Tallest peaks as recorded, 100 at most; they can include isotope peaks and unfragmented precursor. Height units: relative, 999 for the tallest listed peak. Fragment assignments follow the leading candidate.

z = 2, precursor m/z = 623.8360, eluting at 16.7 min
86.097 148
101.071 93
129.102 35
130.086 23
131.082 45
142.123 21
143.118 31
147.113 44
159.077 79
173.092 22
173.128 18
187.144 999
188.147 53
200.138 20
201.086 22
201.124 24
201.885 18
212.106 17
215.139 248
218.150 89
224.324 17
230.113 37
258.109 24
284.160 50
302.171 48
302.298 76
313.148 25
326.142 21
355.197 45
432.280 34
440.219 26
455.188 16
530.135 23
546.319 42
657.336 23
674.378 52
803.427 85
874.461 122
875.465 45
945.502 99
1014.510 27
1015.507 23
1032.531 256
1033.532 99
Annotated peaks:
mz,ion
86.097,imm. L/I
101.071,imm. Q
129.102,y1-H2O+
130.086,y1-NH3+
131.082,SA-CO internal
147.113,y1+
159.077,SA internal
173.092,AE-CO internal
187.144,a2+
188.147,a2+ 13C
200.138,y2-H2O+
201.086,AE internal
201.124,y2-NH3+
215.139,b2+
218.150,y2+
230.113,SAA internal
258.109,EQ internal
284.160,b3-H2O+
302.171,b3+
355.197,b4-H2O+
432.280,y4+
546.319,y5+
674.378,y6+
803.427,y7+
874.461,y8+
875.465,y8+ 13C
945.502,y9+
1014.510,y10-H2O+
1015.507,y10-H2O+ 13C
1032.531,y10+
1033.532,y10+ 13C
Rank 1: TLSAAEQNTIAK
Match probability: 99%
Precursor error: +0.8 ppm; Bond coverage: 9 of 11; Protein match: Cytochrome c oxidase subunit IV (G6F51_008105, A0A9P7BWP4); Species: Rhizopus oryzae

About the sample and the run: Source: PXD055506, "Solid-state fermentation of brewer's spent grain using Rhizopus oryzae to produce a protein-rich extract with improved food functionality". Organisms in this study: Hordeum vulgare and Rhizopus arrhizus. Experimental condition: treatment: solid-state fermentation with Rhizopus oryzae; material: brewer's spent grain. The digesting enzyme was trypsin. The instrument was Q Exactive HF, and the fragmentation method was HCD.